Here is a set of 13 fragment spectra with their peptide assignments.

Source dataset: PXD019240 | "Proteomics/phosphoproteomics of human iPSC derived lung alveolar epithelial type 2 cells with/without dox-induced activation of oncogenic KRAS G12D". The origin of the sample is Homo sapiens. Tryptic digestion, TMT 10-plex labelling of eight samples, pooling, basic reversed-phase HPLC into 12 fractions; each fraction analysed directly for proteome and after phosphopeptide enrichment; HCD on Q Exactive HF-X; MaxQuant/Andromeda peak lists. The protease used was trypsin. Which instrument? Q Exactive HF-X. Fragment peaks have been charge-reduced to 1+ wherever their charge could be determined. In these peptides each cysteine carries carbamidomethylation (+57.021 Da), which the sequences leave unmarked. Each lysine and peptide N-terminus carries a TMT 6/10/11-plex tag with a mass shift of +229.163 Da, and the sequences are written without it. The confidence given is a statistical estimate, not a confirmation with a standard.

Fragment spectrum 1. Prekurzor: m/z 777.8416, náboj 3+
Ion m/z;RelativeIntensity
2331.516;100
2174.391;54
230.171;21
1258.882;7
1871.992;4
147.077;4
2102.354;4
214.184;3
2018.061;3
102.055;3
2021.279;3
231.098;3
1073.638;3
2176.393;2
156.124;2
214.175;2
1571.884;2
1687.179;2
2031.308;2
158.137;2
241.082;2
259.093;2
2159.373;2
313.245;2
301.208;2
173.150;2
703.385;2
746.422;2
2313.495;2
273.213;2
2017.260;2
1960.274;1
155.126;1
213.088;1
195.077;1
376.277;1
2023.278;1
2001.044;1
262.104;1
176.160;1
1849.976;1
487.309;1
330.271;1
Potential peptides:
* AASGEAKPKAKK (high, 90%)
Share of listed intensity explained: 55%
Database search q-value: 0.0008
Measured neutral mass: 2330.503 Da
Assigned peaks: 376.277 is y1, 1258.882 is y5, 1687.179 is y7, 1960.274 is y10, 2031.308 is y11, 301.208 is b1, 1073.638 is b7, 273.213 is a1, 2331.516 is precursor, 102.055 is Imm-E, 230.171 is cleaved tag

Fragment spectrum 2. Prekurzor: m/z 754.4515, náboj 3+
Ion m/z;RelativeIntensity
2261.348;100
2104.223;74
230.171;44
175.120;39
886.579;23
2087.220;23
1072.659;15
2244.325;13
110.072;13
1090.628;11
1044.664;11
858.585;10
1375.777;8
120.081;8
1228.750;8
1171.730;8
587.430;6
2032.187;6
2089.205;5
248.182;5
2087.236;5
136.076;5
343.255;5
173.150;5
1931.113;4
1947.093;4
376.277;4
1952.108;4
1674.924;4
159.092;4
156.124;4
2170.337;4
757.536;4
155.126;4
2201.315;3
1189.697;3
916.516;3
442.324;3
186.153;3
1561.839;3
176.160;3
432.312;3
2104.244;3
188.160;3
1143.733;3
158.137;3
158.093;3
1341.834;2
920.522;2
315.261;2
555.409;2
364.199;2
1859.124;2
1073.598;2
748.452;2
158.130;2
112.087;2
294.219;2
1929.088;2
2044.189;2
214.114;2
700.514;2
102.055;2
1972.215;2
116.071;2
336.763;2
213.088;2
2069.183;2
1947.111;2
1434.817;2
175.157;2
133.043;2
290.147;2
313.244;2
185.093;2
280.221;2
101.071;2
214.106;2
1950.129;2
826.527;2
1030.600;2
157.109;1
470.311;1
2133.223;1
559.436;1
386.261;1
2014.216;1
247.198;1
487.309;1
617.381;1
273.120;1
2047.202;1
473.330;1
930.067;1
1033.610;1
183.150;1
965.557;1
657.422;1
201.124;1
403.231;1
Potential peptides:
* KLGEWVGLCKIDR (very high, 99%)
Share of listed intensity explained: 55%
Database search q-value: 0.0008
Protein: Small ribosomal subunit protein eS12 (RPS12, P25398)
Position in protein: 84-96
Measured neutral mass: 2260.333 Da
Assigned peaks: 175.120 is y1, 290.147 is y2, 403.231 is y3, 920.522 is y5, 1033.610 is y6, 1090.628 is y7, 1189.697 is y8, 1375.777 is y9, 1561.839 is y11, 1674.924 is y12, 587.430 is b1, 294.219 is b1++, 700.514 is b2, 757.536 is b3, 886.579 is b4, 1072.659 is b5, 1171.730 is b6, 1228.750 is b7, 1341.834 is b8, 1859.124 is b10, 930.067 is b10++, 1972.215 is b11, 2087.236 is b12, 157.109 is y1-H2O, 158.093 is y1-NH3, 273.120 is y2-NH3, 1073.598 is y7-NH3, 559.436 is a1, 858.585 is a4, 1044.664 is a5, 1143.733 is a6, 748.452 is precursor-H2O+++, 2261.348 is precursor, 102.055 is Imm-E, 112.087 is Imm-R-NH3, 133.043 is Imm-C(cam), 159.092 is Imm-W, 230.171 is cleaved tag

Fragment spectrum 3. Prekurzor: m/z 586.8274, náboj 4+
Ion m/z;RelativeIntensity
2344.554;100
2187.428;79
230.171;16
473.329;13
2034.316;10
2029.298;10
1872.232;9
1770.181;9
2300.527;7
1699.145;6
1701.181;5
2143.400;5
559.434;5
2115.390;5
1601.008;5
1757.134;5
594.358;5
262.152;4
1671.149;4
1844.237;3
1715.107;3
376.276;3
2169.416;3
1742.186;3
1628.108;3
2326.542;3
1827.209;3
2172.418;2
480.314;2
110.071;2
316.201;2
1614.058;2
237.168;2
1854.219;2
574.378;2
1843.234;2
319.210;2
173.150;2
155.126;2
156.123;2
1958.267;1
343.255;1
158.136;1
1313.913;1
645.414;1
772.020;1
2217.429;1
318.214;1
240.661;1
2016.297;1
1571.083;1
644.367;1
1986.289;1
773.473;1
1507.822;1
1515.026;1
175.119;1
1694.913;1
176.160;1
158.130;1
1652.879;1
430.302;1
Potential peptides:
* IHNVGSPLKSQNHPDSR (high, 90%)
Share of listed intensity explained: 9%
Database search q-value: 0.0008
Protein: DNA mismatch repair protein Msh6 (MSH6, P52701)
Position in protein: 825-841
Measured neutral mass: 2343.280 Da
Assigned peaks: 175.119 is y1, 262.152 is y2, 1507.822 is y11, 343.255 is b1, 480.314 is b2, 240.661 is b2++, 594.358 is b3, 110.071 is Imm-H, 230.171 is cleaved tag

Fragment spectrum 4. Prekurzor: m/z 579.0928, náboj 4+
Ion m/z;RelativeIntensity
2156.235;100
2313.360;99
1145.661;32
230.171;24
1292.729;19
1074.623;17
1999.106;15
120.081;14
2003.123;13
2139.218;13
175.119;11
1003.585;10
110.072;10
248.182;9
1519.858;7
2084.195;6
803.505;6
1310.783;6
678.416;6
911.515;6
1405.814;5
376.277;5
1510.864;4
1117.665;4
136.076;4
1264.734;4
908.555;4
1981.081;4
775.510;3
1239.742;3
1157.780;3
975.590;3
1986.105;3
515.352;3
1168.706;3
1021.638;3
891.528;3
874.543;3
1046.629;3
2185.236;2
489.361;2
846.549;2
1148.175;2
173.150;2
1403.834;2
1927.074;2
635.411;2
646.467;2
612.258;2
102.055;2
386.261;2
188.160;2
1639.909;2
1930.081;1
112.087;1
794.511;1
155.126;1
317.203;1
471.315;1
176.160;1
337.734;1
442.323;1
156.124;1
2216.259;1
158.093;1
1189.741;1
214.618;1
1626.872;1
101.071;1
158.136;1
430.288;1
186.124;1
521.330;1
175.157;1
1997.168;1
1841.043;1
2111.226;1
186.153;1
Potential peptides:
* SKEAEAAFLNVYKR (very high, 99%)
Share of listed intensity explained: 58%
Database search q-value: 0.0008
Protein: Homeobox protein cut-like 1 (CUX1, P39880)
Position in protein: 71-84
Measured neutral mass: 2312.342 Da
Assigned peaks: 175.119 is y1, 794.511 is y4, 908.555 is y5, 1021.638 is y6, 1168.706 is y7, 1239.742 is y8, 1310.783 is y9, 1510.864 is y11, 1639.909 is y12, 1997.168 is y13, 317.203 is b1, 337.734 is b2++, 803.505 is b3, 874.543 is b4, 1003.585 is b5, 1074.623 is b6, 1145.661 is b7, 1292.729 is b8, 1405.814 is b9, 1519.858 is b10, 158.093 is y1-NH3, 515.352 is y2-NH3, 678.416 is y3-NH3, 891.528 is y5-NH3, 646.467 is a2, 775.510 is a3, 846.549 is a4, 975.590 is a5, 1046.629 is a6, 1117.665 is a7, 1264.734 is a8, 2313.360 is precursor, 102.055 is Imm-E, 112.087 is Imm-R-NH3, 120.081 is Imm-F, 136.076 is Imm-Y, 230.171 is cleaved tag

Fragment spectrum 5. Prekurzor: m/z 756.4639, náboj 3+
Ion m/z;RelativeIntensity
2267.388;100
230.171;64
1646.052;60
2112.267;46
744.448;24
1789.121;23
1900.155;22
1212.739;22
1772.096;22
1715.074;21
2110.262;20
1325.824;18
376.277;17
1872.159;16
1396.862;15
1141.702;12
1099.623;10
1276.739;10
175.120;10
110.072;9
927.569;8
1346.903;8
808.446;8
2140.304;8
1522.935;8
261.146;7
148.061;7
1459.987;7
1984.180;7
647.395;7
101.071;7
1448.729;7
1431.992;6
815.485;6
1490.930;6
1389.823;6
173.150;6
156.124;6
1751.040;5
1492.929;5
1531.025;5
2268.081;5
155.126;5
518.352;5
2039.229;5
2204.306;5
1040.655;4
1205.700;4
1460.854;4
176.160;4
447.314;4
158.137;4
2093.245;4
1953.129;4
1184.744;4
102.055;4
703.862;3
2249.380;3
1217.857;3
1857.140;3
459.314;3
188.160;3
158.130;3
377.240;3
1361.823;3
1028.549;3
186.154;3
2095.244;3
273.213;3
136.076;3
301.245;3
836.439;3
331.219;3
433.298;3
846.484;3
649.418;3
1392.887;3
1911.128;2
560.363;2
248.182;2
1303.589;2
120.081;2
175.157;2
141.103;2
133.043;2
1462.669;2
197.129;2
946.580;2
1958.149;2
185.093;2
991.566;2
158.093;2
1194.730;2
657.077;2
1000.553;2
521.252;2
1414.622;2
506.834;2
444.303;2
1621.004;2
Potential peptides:
* FAKTKEEVEAAK (high, 90%)
Share of listed intensity explained: 24%
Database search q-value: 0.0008
Protein: UBX domain-containing protein 4 (UBXN4, Q92575)
Position in protein: 283-294
Measured neutral mass: 2266.370 Da
Assigned peaks: 376.277 is y1, 447.314 is y2, 518.352 is y3, 647.395 is y4, 377.240 is b1, 1392.887 is b6, 1621.004 is b8, 2267.388 is precursor, 102.055 is Imm-E, 120.081 is Imm-F, 230.171 is cleaved tag

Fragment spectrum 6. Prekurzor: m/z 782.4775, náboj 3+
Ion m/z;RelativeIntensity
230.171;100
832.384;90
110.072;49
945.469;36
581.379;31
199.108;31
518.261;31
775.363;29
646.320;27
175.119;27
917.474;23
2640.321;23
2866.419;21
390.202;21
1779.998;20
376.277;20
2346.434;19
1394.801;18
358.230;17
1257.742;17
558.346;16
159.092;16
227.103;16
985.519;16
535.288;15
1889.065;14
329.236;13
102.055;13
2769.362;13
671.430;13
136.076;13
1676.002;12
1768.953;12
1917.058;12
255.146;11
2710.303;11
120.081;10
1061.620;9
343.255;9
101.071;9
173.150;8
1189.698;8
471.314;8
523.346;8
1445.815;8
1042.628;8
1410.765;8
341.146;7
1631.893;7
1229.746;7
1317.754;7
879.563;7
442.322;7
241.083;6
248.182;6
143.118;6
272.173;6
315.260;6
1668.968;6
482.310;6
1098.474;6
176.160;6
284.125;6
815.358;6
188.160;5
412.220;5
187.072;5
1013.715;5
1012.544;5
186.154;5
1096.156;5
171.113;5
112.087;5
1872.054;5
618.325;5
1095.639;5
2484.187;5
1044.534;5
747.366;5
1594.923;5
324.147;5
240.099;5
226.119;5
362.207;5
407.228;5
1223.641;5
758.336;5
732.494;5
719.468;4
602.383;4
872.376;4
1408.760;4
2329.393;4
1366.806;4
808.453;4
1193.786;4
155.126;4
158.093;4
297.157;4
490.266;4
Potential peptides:
* QLSLPQQEAQKIFK (high, 90%)
Share of listed intensity explained: 17%
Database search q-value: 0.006
Protein: AP-2 complex subunit alpha-1 (AP2A1, O95782)
Position in protein: 881-894
Measured neutral mass: 2344.411 Da
Assigned peaks: 376.277 is y1, 523.346 is y2, 358.230 is b1, 471.314 is b2, 558.346 is b3, 671.430 is b4, 101.071 is Imm-Q, 102.055 is Imm-E, 120.081 is Imm-F, 230.171 is cleaved tag

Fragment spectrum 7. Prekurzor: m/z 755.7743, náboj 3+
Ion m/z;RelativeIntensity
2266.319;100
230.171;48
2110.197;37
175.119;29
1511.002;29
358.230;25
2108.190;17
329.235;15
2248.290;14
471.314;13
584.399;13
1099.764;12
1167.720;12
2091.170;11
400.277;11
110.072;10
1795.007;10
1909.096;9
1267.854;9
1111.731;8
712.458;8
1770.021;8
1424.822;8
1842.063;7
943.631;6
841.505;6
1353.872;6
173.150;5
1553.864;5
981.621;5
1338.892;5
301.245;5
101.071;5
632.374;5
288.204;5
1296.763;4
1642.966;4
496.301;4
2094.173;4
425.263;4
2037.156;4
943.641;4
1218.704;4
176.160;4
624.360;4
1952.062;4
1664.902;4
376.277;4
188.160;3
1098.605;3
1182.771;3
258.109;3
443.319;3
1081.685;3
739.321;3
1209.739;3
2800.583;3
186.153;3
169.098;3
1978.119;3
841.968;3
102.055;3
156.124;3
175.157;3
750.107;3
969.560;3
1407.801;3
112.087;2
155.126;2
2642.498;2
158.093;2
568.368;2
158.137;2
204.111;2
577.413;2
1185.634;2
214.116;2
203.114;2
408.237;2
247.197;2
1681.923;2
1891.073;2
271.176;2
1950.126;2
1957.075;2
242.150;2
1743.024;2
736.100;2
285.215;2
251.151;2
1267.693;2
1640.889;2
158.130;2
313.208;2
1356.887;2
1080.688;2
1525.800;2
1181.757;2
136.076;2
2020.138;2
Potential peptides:
* QLLQEQESVKQAHLR (very high, 99%)
Share of listed intensity explained: 39%
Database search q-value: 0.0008
Protein: Desmoplakin (DSP, P15924)
Position in protein: 1667-1681
Measured neutral mass: 2264.301 Da
Assigned peaks: 175.119 is y1, 288.204 is y2, 425.263 is y3, 496.301 is y4, 624.360 is y5, 981.621 is y6, 1080.688 is y7, 1167.720 is y8, 1296.763 is y9, 1424.822 is y10, 1553.864 is y11, 1681.923 is y12, 1795.007 is y13, 358.230 is b1, 471.314 is b2, 584.399 is b3, 712.458 is b4, 841.505 is b5, 969.560 is b6, 1098.605 is b7, 1185.634 is b8, 1770.021 is b11, 1978.119 is b13, 158.093 is y1-NH3, 271.176 is y2-NH3, 408.237 is y3-NH3, 1407.801 is y10-NH3, 1664.902 is y12-NH3, 1891.073 is y14-NH3, 443.319 is a2, 1950.126 is a13, 750.107 is precursor-NH3+++, 101.071 is Imm-Q, 102.055 is Imm-E, 110.072 is Imm-H, 112.087 is Imm-R-NH3, 230.171 is cleaved tag

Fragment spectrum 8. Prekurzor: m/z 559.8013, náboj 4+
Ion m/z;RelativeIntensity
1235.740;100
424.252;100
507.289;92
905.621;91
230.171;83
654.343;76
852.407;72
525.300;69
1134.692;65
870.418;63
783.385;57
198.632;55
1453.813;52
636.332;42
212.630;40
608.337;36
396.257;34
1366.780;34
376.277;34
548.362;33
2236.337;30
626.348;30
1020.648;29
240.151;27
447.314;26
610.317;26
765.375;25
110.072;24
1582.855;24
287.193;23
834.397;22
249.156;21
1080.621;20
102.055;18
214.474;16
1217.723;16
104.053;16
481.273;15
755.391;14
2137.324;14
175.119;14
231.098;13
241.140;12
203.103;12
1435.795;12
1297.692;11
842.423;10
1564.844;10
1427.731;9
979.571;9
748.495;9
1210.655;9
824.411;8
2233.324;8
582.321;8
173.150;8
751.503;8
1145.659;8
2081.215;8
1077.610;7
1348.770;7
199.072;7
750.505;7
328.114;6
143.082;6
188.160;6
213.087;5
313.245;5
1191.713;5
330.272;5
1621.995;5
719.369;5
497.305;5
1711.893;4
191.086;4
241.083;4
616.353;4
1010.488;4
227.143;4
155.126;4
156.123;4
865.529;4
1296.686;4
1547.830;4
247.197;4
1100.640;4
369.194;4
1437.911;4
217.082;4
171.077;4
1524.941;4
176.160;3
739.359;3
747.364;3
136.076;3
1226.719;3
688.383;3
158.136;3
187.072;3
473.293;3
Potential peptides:
* GHTEESMTNDKTAK (very high, 99%)
Share of listed intensity explained: 73%
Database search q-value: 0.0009
Protein: Proliferation marker protein Ki-67 (MKI67, P46013)
Position in protein: 1599-1612
Measured neutral mass: 2235.176 Da
Assigned peaks: 376.277 is y1, 447.314 is y2, 548.362 is y3, 905.621 is y4, 1020.648 is y5, 1134.692 is y6, 1235.740 is y7, 1366.780 is y8, 1453.813 is y9, 1582.855 is y10, 1711.893 is y11, 287.193 is b1, 424.252 is b2, 212.630 is b2++, 525.300 is b3, 654.343 is b4, 783.385 is b5, 870.418 is b6, 1217.723 is y7-H2O, 1348.770 is y8-H2O, 1435.795 is y9-H2O, 1564.844 is y10-H2O, 507.289 is b3-H2O, 636.332 is b4-H2O, 765.375 is b5-H2O, 852.407 is b6-H2O, 396.257 is a2, 497.305 is a3, 626.348 is a4, 755.391 is a5, 842.423 is a6, 199.072 is int ES-H2O, 203.103 is int TE-CO, 213.087 is int TE-H2O, 217.082 is int ES, 231.098 is int TE, 473.293 is int DK, 688.383 is int TNDK, 102.055 is Imm-E, 104.053 is Imm-M, 110.072 is Imm-H, 230.171 is cleaved tag

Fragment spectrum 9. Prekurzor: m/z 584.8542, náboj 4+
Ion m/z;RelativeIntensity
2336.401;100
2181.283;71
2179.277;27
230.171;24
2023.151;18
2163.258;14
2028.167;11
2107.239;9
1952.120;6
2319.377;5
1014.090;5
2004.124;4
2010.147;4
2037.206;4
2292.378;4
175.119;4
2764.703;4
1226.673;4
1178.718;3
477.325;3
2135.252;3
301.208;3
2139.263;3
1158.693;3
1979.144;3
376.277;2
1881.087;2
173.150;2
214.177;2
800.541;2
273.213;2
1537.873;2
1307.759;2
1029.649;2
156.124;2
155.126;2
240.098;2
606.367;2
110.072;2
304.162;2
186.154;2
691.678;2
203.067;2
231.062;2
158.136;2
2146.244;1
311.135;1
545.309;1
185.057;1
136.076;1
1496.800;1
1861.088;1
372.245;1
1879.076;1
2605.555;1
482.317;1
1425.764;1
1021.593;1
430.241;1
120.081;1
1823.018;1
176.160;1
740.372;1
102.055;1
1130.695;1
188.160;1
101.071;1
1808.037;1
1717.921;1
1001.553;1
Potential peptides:
* AAAKTQETNKETK (high, 90%)
Share of listed intensity explained: 38%
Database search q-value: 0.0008
Protein: DNA polymerase delta subunit 3 (POLD3, Q15054)
Position in protein: 200-212
Measured neutral mass: 2335.388 Da
Assigned peaks: 376.277 is y1, 477.325 is y2, 606.367 is y3, 482.317 is y4++, 1178.718 is y6, 1307.759 is y7, 301.208 is b1, 372.245 is b2, 800.541 is b4, 1029.649 is b6, 1158.693 is b7, 273.213 is a1, 1130.695 is a7, 2336.401 is precursor, 101.071 is Imm-Q, 102.055 is Imm-E, 230.171 is cleaved tag

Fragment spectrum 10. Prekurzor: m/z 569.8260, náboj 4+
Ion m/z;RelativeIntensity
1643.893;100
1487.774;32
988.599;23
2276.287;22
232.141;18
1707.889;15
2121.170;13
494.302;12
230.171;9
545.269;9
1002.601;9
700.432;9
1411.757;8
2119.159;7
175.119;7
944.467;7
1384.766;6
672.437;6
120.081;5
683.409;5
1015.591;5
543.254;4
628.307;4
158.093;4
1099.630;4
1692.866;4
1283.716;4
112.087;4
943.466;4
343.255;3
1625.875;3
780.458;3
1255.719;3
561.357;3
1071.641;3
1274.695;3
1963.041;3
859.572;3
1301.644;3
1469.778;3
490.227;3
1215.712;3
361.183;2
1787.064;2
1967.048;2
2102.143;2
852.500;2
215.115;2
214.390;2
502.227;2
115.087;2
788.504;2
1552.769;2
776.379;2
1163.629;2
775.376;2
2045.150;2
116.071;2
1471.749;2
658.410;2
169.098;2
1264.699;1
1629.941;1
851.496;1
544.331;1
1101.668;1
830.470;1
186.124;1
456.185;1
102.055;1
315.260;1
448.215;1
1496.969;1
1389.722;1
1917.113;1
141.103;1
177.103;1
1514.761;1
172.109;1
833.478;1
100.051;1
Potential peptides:
* SKNVDVNVKDEEGR (high, 90%)
Share of listed intensity explained: 21%
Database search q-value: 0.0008
Protein: Acyl-CoA-binding domain-containing protein 6 (ACBD6, Q9BR61)
Position in protein: 180-193
Measured neutral mass: 2275.275 Da
Assigned peaks: 175.119 is y1, 232.141 is y2, 361.183 is y3, 490.227 is y4, 1274.695 is y9, 1389.722 is y10, 788.504 is b3, 1002.601 is b5, 1101.668 is b6, 1215.712 is b7, 1787.064 is b10, 2045.150 is b12, 158.093 is y1-NH3, 215.115 is y2-NH3, 1471.749 is y11-NH3, 2276.287 is precursor, 102.055 is Imm-E, 112.087 is Imm-R-NH3, 230.171 is cleaved tag

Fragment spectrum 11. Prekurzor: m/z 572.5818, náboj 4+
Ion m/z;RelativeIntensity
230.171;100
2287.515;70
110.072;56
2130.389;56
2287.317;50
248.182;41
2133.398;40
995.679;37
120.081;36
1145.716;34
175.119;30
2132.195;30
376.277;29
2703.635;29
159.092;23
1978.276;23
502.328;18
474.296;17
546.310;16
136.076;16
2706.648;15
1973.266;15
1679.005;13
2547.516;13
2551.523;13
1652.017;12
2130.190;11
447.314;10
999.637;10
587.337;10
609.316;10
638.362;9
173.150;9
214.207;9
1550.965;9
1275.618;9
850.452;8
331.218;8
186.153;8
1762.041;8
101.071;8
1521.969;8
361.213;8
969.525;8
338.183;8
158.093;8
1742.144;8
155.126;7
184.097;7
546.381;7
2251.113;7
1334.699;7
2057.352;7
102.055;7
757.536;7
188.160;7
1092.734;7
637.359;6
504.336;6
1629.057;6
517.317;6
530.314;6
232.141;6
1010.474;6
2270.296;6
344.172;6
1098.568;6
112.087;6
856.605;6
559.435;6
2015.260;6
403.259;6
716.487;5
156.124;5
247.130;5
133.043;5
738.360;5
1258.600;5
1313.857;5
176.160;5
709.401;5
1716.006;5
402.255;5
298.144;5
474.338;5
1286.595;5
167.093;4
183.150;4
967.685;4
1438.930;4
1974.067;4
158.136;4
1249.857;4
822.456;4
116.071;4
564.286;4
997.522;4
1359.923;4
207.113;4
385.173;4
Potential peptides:
* KLGVRPPASGQETFWR (high, 90%)
Share of listed intensity explained: 31%
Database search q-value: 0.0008
Protein: Protein timeless homolog (TIMELESS, Q9UNS1)
Position in protein: 1066-1081
Measured neutral mass: 2286.298 Da
Assigned peaks: 175.119 is y1, 609.316 is y4, 738.360 is y5, 1010.474 is y8, 1275.618 is y11, 757.536 is b3, 856.605 is b4, 1679.005 is b12, 158.093 is y1-NH3, 344.172 is y2-NH3, 1258.600 is y11-NH3, 995.679 is b5-NH3, 1092.734 is b6-NH3, 546.381 is b6-H2O++, 1762.041 is b13-H2O, 559.435 is a1, 2287.317 is precursor, 101.071 is Imm-Q, 102.055 is Imm-E, 112.087 is Imm-R-NH3, 120.081 is Imm-F, 159.092 is Imm-W, 230.171 is cleaved tag

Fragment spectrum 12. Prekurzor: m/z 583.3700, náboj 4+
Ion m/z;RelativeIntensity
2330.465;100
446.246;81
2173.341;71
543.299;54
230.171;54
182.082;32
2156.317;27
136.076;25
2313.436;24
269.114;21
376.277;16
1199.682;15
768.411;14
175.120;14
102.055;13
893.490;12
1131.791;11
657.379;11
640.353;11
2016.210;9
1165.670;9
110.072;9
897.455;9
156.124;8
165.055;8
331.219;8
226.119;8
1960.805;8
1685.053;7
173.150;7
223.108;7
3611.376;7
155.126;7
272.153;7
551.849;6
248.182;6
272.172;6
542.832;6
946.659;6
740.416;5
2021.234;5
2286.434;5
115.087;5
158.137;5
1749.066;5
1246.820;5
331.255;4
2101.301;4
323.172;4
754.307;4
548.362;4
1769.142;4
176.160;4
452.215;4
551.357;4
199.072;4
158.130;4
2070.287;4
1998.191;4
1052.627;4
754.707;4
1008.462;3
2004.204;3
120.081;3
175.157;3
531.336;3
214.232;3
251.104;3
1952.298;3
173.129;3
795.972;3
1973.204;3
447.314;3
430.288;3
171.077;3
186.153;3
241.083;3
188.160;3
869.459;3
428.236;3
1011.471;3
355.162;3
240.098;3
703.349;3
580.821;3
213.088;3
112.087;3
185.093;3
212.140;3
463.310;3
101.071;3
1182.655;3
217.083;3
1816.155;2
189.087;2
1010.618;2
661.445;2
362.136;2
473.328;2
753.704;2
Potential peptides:
* ERPKDDIKLTAK (high, 90%)
Share of listed intensity explained: 26%
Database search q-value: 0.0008
Protein: Regulator of nonsense transcripts 2 (UPF2, Q9HAU5)
Position in protein: 35-46
Measured neutral mass: 2329.451 Da
Assigned peaks: 376.277 is y1, 447.314 is y2, 548.362 is y3, 661.445 is y4, 1131.791 is y6, 1246.820 is y7, 1816.155 is y10, 542.832 is b5++, 1199.682 is b6, 430.288 is y2-NH3, 531.336 is y3-NH3, 1182.655 is b6-NH3, 331.219 is a1, 2330.465 is precursor, 102.055 is Imm-E, 112.087 is Imm-R-NH3, 230.171 is cleaved tag

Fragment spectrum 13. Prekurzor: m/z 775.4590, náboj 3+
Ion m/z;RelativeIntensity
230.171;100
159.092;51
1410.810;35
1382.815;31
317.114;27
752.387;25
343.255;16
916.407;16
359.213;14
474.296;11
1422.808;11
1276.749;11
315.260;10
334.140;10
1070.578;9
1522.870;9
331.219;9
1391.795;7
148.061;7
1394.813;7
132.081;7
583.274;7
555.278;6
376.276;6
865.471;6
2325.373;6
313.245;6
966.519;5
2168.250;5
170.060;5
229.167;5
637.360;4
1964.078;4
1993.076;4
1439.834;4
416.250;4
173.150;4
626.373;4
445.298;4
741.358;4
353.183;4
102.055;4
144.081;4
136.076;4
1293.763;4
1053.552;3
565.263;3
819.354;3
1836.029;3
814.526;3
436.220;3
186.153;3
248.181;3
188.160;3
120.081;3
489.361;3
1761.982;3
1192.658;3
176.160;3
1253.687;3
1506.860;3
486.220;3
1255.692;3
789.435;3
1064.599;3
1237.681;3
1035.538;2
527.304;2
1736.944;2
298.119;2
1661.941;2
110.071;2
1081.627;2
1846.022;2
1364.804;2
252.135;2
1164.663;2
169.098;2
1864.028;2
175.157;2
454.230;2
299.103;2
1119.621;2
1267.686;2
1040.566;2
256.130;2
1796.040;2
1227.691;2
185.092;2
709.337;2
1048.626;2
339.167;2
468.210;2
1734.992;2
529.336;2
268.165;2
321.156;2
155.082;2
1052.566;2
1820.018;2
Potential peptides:
* WIFKQDFSPEVLK (very high, 99%)
Share of listed intensity explained: 30%
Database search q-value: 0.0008
Protein: Rab3 GTPase-activating protein non-catalytic subunit (RAB3GAP2, Q9H2M9)
Position in protein: 945-957
Measured neutral mass: 2323.355 Da
Assigned peaks: 376.276 is y1, 489.361 is y2, 814.526 is y5, 1048.626 is y7, 1796.040 is y11, 416.250 is b1, 529.336 is b2, 1276.749 is b6, 1736.944 is b10, 1836.029 is b11, 637.360 is y9-H2O++, 102.055 is Imm-E, 120.081 is Imm-F, 159.092 is Imm-W, 230.171 is cleaved tag